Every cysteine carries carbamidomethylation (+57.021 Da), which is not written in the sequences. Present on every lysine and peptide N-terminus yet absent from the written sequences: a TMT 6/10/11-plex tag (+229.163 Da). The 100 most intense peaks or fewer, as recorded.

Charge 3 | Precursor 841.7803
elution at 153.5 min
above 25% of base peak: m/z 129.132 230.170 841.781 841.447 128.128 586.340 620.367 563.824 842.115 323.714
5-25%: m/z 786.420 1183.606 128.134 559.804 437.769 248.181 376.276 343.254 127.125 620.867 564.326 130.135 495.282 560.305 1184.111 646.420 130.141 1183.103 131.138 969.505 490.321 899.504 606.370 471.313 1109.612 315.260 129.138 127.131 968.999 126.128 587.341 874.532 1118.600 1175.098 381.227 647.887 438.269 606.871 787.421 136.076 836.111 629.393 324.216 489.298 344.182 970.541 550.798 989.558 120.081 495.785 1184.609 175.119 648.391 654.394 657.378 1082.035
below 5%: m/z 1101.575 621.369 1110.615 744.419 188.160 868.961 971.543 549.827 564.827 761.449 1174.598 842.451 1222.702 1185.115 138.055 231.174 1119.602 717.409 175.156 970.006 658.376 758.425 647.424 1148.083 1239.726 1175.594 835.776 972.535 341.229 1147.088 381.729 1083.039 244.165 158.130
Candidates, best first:
  LQPSSTSESM[Oxidation]DQLLN[Deamidated]KNR (long shot, 25%)
  LQP[Oxidation]SSTSESMDQLLN[Deamidated]KNR (long shot, 20%)
The fragments leave the site open.
Annotated peaks (top candidate): 126.128 reporter ion, 127.125 reporter ion, 127.131 reporter ion, 128.128 reporter ion, 128.134 reporter ion, 129.132 reporter ion, 129.138 reporter ion, 130.135 reporter ion, 130.141 reporter ion, 131.138 reporter ion, 175.119 y1, 230.170 whole tag, 231.174 whole tag 13C, 315.260 a1, 323.714 y3²⁺, 324.216 y3²⁺ 13C, 343.254 b1, 381.227 y4²⁺, 381.729 y4²⁺ 13C, 437.769 y5²⁺, 438.269 y5²⁺ 13C, 471.313 b2, 549.827 y7-NH3²⁺, 629.393 y3-NH3, 646.420 y3, 647.424 y3 13C, 744.419 y4-NH3, 761.449 y4, 835.776 p-H2O³⁺, 836.111 p-H2O³⁺ 13C, 841.781 p³⁺, 842.115 p³⁺ 13C, 842.451 p³⁺ 13C2, 874.532 y5, 1082.035 y17-H2O²⁺, 1175.098 b17²⁺, 1175.594 b17²⁺ 13C

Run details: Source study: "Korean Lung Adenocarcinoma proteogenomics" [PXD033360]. Derived from Homo sapiens. Recorded for this sample: material: lung tissue; clinical group: never-smoker lung adenocarcinoma without EGFR or ALK alteration; extract: tryptic peptides, high-pH reversed-phase fraction, global proteome; fraction: 24. The enzyme used for digestion was trypsin. MS/MS on Q Exactive, fragmentation by HCD.